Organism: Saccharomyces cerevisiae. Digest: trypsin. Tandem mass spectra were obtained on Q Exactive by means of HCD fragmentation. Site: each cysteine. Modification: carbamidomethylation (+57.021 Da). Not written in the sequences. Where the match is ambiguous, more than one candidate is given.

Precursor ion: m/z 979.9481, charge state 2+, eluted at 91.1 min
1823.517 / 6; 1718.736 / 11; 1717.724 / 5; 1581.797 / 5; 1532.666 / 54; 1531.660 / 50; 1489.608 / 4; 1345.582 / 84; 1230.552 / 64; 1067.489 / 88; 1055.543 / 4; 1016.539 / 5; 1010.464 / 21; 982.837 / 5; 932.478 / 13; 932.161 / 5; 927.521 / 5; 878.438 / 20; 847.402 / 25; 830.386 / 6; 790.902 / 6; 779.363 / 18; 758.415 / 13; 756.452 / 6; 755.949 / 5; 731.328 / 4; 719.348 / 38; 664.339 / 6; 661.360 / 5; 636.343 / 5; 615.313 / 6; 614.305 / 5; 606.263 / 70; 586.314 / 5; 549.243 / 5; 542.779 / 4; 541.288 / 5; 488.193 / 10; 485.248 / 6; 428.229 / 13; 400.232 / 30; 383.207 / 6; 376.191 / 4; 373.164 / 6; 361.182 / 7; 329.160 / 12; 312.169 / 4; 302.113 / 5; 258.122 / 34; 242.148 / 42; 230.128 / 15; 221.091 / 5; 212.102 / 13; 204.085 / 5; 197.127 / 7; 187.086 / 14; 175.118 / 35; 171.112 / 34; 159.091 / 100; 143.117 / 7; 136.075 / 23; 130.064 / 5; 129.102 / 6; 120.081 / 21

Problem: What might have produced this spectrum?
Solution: VAAWWDYGYQIGGMADR (99%)

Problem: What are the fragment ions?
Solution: Imm-Y 136.075 | a2 143.117 | Imm-W 159.091 | b2 171.112 | y1 175.118 | int YG 221.091 | int AW-CO 230.128 | b3 242.148 | int AW 258.122 | int WD 302.113 | int AAW 329.160 | y3 361.182 | int WW 373.164 | a4 400.232 | b4 428.229 | int WWD 488.193 | y5 549.243 | a5 586.314 | y6 606.263 | b5 614.305 | y7 719.348 | y8-NH3 830.386 | y8 847.402 | y9 1010.464 | y10 1067.489 | y11 1230.552 | y12 1345.582 | y13 1531.660 | y13 M+1 1532.666 | y14 1717.724

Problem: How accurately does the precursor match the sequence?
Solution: Referenced to the computed m/z of 979.9463, the error is +1.8 ppm.

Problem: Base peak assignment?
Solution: The ion at m/z 159.091 is Imm-W, corresponding to the immonium ion of tryptophan.

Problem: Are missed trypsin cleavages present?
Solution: Count: 0.

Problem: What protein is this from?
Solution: Dolichyl-diphosphooligosaccharide--protein glycosyltransferase subunit STT3 (STT3, P39007), residues 513 to 529.